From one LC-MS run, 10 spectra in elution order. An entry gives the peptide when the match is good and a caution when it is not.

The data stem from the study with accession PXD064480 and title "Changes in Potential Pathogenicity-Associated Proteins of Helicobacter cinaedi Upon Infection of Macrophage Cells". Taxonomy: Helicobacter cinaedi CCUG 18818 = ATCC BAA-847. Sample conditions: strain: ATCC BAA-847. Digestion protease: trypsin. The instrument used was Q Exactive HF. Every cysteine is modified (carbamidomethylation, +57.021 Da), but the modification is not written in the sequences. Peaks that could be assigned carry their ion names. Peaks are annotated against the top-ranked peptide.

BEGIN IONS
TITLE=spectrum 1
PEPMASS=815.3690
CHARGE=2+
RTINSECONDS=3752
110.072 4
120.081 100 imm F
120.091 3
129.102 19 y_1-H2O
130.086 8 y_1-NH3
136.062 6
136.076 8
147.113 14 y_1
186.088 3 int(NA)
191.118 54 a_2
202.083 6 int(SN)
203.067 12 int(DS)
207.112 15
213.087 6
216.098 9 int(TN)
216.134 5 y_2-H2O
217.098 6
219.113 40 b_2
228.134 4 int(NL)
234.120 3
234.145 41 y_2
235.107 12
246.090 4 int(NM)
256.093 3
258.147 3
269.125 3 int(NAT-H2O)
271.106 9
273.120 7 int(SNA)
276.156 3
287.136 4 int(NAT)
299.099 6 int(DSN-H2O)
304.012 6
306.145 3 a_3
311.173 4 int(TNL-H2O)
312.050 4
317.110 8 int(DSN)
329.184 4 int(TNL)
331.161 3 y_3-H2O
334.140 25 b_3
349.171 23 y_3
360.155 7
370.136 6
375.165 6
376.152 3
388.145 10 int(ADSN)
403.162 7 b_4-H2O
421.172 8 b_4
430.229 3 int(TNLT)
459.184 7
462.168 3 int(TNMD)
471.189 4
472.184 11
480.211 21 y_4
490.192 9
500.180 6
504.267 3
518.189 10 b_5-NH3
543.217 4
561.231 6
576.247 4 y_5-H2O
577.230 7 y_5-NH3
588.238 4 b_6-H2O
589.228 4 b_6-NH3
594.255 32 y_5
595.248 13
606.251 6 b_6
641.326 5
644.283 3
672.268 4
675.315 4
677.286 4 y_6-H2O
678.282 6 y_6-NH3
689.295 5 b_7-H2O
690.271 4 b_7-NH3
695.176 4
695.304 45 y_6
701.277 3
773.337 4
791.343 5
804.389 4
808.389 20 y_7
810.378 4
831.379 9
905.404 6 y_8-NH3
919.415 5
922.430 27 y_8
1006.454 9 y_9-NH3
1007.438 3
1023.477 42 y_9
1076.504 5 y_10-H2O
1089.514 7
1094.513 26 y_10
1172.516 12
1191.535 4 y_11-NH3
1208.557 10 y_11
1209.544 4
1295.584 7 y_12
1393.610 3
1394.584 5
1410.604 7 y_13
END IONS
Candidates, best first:
  FADSNATNLTNMDSK picked at isotope +1 (prob. 0.99)

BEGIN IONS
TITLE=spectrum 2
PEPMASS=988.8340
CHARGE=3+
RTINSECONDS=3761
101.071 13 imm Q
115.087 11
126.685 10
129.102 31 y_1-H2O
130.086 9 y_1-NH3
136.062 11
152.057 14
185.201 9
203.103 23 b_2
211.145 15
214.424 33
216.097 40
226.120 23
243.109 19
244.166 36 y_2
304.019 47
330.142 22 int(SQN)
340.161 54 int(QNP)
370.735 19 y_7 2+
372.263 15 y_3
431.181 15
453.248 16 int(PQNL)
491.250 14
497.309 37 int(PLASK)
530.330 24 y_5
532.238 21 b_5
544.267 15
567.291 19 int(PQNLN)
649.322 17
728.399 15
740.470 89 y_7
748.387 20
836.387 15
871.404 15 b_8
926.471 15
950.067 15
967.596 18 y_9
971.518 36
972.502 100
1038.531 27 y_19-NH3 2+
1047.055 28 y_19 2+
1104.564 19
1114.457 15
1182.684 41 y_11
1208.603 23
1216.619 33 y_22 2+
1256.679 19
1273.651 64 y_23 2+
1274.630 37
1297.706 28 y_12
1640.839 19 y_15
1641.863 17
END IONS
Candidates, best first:
  TTSQNPQNPQNLNTQN[+0.9840]SQNLPLASKPK picked at isotope +1 (prob. 0.80)

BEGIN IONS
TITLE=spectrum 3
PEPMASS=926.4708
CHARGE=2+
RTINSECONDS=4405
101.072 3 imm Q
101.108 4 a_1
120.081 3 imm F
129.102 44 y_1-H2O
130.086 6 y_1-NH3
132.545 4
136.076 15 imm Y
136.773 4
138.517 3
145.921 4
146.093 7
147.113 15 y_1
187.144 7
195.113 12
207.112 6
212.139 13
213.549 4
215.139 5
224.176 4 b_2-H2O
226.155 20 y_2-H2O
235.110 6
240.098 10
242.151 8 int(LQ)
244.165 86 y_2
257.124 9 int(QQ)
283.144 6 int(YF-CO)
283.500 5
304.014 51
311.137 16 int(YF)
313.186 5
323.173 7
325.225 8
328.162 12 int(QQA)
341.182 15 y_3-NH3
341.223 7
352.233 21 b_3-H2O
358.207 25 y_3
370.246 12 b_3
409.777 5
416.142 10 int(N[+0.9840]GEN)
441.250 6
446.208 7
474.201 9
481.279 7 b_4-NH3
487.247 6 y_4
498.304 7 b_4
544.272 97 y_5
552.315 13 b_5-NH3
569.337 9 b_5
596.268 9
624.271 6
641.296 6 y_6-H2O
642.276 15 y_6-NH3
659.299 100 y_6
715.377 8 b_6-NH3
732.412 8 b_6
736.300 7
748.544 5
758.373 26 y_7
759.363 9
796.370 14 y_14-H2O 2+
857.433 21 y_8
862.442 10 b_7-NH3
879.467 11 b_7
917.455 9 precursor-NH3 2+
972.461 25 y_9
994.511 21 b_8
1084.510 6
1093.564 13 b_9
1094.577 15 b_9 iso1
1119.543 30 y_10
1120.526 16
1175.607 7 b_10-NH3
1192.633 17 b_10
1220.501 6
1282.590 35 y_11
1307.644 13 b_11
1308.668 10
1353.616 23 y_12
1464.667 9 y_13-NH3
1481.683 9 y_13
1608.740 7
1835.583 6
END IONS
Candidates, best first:
  KLQQAYFDVVN[+0.9840]GENPK picked at isotope +1 (prob. 0.90)

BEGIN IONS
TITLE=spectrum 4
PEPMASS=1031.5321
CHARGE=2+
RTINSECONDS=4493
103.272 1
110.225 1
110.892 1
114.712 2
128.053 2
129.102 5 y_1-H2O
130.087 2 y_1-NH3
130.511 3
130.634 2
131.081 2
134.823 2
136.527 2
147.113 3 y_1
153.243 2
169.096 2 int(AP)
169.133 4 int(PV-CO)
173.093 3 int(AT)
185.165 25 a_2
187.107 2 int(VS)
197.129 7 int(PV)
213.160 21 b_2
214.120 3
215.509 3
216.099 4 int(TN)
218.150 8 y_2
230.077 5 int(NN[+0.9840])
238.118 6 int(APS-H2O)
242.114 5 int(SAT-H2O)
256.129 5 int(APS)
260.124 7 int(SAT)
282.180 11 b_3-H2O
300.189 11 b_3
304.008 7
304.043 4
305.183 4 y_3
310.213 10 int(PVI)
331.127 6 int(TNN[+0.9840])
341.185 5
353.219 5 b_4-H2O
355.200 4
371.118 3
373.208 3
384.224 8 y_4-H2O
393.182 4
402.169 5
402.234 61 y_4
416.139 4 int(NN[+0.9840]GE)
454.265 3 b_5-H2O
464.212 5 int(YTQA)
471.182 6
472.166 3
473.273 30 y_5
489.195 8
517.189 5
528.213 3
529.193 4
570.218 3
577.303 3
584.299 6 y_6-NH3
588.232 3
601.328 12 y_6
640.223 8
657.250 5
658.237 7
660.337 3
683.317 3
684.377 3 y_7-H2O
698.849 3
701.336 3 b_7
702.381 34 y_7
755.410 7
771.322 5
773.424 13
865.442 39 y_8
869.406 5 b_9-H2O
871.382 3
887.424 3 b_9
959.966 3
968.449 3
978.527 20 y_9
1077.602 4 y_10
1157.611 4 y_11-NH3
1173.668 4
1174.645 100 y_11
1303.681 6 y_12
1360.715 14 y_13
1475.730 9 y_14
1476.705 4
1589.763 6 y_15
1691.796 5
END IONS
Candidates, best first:
  IVSATNN[+0.9840]GEPVIYTQAPSAK picked at isotope +1 (prob. 0.90)

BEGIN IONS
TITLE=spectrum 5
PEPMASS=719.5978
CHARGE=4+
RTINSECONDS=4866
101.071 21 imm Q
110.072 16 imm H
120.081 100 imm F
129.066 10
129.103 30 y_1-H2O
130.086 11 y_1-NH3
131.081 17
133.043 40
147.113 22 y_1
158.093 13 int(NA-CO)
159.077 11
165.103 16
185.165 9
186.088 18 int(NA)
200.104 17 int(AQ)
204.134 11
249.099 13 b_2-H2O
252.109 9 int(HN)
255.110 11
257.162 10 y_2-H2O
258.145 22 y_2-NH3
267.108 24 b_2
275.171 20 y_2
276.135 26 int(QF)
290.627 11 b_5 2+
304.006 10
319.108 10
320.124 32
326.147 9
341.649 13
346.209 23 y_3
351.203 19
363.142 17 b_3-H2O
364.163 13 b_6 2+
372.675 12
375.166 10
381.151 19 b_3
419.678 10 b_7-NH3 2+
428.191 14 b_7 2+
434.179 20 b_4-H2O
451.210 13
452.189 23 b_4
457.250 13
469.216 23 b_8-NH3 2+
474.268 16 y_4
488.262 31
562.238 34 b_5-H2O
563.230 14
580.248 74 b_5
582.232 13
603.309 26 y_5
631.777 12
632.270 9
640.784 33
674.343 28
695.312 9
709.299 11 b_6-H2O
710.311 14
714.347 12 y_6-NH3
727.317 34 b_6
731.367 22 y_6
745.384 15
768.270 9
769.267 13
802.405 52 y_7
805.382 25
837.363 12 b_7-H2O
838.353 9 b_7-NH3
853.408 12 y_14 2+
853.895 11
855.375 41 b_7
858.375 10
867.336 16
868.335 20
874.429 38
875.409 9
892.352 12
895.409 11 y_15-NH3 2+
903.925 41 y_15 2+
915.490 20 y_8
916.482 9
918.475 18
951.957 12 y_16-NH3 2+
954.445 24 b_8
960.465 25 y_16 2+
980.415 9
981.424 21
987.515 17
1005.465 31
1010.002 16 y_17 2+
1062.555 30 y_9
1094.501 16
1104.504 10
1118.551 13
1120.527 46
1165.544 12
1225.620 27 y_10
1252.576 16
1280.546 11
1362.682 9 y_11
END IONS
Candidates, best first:
  EHNAQFQVITNDNHYFIAQEQAQK picked at isotope +2 (prob. 0.99)

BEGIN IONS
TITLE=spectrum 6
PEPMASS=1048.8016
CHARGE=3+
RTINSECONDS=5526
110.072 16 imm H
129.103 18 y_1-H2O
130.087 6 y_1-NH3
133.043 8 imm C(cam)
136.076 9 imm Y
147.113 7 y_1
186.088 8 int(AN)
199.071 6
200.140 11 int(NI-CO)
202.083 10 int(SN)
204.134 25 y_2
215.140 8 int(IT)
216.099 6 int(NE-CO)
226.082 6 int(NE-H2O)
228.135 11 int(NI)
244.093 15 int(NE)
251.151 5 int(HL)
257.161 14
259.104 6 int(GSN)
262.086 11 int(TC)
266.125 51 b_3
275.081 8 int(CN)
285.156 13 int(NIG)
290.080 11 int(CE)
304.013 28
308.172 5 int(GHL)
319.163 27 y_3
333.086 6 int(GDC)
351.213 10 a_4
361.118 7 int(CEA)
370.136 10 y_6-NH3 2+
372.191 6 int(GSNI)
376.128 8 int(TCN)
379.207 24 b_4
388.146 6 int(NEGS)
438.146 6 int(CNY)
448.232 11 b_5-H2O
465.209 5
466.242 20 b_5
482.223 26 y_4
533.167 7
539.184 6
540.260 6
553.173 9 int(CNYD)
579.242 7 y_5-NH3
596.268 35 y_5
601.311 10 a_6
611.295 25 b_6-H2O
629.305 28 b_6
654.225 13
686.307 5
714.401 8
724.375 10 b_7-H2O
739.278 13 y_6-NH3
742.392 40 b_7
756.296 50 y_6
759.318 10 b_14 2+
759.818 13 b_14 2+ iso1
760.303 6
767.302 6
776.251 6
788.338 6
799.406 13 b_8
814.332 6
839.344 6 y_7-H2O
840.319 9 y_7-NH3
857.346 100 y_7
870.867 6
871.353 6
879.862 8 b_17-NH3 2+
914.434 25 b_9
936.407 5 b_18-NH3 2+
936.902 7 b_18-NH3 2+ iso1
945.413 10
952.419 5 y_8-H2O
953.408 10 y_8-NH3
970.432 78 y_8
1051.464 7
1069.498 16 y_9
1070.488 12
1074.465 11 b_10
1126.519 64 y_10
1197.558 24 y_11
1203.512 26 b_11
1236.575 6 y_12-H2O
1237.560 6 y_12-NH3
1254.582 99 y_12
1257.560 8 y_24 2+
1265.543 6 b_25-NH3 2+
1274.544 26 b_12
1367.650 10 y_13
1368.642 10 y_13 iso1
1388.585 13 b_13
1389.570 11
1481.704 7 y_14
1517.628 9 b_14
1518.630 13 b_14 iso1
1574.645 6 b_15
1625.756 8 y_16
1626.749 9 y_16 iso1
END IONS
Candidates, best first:
  AGHLSYLGDCEANEGSNIGAGVITCNYDGK picked at isotope +2 (prob. 0.99)

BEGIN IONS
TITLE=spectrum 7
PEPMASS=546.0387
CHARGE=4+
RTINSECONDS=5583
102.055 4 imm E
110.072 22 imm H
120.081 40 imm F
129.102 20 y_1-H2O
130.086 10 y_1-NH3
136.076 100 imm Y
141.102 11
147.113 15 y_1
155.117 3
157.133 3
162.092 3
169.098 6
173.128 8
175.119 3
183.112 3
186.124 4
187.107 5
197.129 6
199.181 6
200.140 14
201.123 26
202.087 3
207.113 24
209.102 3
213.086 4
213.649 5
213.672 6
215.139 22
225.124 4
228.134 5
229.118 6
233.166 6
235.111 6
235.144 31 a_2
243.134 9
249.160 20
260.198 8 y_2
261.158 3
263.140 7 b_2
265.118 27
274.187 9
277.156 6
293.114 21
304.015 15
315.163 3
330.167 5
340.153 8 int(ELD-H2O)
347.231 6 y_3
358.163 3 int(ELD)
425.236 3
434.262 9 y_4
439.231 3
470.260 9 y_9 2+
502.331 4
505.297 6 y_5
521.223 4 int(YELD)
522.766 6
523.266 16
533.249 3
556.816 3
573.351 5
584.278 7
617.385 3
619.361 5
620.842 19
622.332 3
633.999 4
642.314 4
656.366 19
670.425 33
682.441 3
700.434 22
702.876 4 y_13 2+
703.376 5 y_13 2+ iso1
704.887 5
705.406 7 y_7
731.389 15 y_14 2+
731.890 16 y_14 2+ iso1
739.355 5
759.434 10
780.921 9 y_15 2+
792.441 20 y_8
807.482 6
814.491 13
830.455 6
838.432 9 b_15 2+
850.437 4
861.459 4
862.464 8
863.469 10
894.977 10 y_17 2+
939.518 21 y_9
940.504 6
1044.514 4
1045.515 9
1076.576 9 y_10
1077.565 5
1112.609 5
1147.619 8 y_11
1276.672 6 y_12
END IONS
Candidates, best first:
  VYELDVGKEAHFSSLASSLK picked at isotope +1 (prob. 0.99)

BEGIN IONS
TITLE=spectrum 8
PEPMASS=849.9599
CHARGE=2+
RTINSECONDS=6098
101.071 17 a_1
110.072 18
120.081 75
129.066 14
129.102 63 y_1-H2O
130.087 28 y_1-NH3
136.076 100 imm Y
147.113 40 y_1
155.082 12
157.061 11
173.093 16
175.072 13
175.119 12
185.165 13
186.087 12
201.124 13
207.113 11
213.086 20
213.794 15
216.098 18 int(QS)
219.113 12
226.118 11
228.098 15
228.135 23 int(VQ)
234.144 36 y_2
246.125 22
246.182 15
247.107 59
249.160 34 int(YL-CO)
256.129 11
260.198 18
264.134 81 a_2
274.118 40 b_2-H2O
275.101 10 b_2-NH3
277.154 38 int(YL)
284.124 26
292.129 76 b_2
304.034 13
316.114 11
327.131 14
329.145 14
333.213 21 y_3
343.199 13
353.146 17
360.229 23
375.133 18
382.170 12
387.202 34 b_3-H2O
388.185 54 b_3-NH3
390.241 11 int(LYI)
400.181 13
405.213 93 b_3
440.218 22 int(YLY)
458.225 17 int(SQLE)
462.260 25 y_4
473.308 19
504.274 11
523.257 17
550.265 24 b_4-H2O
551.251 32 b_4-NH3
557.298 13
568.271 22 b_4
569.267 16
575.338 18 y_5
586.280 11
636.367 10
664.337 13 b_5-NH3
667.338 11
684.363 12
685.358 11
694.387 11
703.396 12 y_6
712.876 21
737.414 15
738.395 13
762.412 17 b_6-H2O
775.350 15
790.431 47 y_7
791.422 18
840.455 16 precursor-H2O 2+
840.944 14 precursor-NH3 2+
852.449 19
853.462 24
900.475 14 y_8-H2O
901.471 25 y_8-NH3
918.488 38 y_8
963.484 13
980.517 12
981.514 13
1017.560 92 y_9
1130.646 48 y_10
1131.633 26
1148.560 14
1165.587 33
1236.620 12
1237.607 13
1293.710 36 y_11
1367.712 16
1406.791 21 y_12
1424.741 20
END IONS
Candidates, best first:
  QYLYIVQSQLEVSK picked at isotope +1 (prob. 0.99)

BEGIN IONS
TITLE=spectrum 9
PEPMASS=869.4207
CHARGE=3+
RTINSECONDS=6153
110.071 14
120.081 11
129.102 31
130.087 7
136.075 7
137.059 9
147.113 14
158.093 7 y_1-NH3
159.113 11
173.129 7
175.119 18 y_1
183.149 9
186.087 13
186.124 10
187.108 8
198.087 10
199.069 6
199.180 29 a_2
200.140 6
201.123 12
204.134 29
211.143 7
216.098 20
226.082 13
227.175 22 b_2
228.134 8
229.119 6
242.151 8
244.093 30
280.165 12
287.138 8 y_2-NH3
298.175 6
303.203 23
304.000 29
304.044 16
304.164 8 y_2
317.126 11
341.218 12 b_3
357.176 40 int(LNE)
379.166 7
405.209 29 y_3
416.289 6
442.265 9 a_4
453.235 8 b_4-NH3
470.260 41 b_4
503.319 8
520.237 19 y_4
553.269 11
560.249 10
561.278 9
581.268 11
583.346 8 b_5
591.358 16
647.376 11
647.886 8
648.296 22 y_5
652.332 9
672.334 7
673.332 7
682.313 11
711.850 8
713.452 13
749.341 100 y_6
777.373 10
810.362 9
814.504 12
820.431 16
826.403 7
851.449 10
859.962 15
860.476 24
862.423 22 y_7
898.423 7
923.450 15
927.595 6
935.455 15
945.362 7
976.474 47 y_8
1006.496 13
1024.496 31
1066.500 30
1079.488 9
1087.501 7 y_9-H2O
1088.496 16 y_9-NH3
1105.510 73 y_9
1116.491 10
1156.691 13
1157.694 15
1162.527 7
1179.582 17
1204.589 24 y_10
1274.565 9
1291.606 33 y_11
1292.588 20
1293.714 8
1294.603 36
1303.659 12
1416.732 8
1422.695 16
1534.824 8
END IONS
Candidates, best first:
  ILNEIMAENTGQSVENITQDTER picked at isotope +1 (prob. 0.98)

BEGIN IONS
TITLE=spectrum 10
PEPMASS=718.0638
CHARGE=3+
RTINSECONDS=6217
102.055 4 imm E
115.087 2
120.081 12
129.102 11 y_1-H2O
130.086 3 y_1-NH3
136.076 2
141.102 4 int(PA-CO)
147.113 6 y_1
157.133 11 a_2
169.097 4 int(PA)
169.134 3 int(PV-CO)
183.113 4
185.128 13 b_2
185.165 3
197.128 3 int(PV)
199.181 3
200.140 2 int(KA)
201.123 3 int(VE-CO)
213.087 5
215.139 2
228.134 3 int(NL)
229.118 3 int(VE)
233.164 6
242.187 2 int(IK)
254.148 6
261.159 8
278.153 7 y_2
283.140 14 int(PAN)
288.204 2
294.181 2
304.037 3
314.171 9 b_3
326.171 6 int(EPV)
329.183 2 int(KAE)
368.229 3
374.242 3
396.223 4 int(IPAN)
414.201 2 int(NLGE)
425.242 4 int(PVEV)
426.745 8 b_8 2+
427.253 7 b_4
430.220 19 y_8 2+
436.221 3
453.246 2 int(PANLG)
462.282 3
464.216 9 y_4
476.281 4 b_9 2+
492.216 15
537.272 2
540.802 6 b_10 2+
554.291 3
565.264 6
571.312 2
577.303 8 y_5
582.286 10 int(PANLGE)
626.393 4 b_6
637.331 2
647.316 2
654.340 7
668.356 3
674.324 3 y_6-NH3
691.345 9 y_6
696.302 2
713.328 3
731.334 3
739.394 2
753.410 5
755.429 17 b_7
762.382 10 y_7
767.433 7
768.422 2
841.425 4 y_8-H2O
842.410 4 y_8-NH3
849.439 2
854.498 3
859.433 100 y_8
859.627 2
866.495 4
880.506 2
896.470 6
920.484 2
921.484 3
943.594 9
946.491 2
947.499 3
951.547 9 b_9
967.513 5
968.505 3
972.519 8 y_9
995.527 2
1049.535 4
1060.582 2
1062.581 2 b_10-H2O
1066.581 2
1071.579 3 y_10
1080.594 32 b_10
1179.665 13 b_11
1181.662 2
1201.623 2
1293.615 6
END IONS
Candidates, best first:
  IAEIKAEPVEVIPANLGEMK picked at isotope +1 (prob. 0.99)